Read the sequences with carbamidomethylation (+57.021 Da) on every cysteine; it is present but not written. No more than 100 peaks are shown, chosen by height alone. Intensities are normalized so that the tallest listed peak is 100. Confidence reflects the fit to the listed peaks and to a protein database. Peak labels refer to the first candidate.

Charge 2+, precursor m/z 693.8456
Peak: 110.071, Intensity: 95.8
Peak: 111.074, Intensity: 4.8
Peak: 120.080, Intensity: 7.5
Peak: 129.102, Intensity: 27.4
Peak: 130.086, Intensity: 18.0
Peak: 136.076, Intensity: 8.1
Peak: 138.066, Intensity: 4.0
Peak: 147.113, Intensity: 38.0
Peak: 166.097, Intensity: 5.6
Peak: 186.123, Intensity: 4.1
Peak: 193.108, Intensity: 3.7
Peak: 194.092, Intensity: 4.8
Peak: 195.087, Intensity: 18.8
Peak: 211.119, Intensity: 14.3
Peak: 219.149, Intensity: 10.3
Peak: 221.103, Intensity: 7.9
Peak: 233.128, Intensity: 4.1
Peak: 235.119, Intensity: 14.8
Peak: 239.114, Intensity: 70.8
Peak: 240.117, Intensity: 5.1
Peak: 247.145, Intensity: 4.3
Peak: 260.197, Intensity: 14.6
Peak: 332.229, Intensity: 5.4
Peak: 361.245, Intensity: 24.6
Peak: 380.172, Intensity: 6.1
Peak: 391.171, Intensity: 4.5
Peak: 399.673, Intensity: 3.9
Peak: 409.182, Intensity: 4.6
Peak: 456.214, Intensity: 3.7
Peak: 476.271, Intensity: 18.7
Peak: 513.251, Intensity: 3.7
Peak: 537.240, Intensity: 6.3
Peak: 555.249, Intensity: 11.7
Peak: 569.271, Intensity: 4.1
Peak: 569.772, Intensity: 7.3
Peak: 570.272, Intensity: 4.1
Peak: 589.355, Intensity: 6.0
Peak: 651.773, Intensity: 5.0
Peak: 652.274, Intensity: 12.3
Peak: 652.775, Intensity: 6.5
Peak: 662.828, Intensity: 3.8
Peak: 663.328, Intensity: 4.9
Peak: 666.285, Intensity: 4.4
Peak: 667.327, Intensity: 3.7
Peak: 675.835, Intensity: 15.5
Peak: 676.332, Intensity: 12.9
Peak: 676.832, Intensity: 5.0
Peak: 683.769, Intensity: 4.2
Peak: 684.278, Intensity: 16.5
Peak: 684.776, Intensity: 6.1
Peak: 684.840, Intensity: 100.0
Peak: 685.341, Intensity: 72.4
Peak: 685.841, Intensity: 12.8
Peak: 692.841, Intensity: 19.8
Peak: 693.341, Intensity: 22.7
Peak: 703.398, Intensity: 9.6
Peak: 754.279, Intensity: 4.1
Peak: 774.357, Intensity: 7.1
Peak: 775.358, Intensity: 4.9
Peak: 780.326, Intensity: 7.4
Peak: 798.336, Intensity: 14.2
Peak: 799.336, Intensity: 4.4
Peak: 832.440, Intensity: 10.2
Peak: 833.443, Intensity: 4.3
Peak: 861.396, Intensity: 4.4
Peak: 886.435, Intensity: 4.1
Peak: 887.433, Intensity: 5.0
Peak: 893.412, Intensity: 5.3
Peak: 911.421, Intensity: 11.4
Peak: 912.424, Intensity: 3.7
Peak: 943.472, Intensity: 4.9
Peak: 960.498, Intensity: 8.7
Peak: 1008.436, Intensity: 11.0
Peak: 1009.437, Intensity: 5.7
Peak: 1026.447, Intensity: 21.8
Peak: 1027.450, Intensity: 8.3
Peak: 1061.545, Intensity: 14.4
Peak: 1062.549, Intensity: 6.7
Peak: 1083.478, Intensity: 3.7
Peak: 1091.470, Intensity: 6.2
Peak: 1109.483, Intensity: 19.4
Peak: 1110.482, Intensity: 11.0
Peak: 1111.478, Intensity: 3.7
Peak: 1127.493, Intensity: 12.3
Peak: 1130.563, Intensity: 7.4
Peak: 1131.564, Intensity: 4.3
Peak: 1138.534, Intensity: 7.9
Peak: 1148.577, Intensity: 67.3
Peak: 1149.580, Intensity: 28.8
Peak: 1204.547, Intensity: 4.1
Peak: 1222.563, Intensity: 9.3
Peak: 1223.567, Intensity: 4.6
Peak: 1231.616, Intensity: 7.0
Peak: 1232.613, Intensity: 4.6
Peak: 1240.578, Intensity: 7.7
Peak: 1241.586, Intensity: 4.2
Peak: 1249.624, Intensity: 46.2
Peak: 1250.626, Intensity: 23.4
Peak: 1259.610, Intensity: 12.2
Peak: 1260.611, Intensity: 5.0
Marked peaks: 147.11 y1, 260.20 y2, 361.25 y3, 476.27 y4, 589.36 y5, 703.40 y6, 832.44 y7, 960.50 y8, 1061.55 y9, 1148.58 y10, 1249.62 y11, 239.11 b2, 555.25 b5, 798.34 b7, 399.67 b7²⁺, 911.42 b8, 456.21 b8²⁺, 1026.45 b9, 1127.49 b10, 1240.58 b11, 129.10 y1-H2O, 130.09 y1-NH3, 943.47 y8-NH3, 1130.56 y10-H2O, 1231.62 y11-H2O, 221.10 b2-H2O, 409.18 b4-H2O, 537.24 b5-H2O, 666.29 b6-H2O, 780.33 b7-H2O, 893.41 b8-H2O, 1008.44 b9-H2O, 1109.48 b10-H2O, 1222.56 b11-H2O, 211.12 a2, 684.84 prec-H2O²⁺, 110.07 imm H, 111.07 imm H 13C, 240.12 b2 13C, 685.34 prec-H2O²⁺ 13C, 685.84 prec-H2O²⁺ 13C2, 799.34 b7 13C, 833.44 y7 13C, 912.42 b8 13C, 1009.44 b9-H2O 13C, 1027.45 b9 13C, 1062.55 y9 13C, 1110.48 b10-H2O 13C, 1111.48 b10-H2O 13C2, 1131.56 y10-H2O 13C, 1149.58 y10 13C, 1223.57 b11-H2O 13C, 1232.61 y11-H2O 13C, 1241.59 b11 13C, 1250.63 y11 13C
Top hit: HTSTQENIDTLK - 99%
Precursor mass error: -1.5 ppm
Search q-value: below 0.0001
Precursor neutral mass: 1385.677 Da

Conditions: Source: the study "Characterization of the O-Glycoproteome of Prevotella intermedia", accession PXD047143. Source species: Prevotella intermedia ATCC 25611 = DSM 20706. Experimental condition: strain: ATCC 25611. The peptides come from proteins digested with trypsin. The mass spectrometer was Orbitrap Fusion Lumos.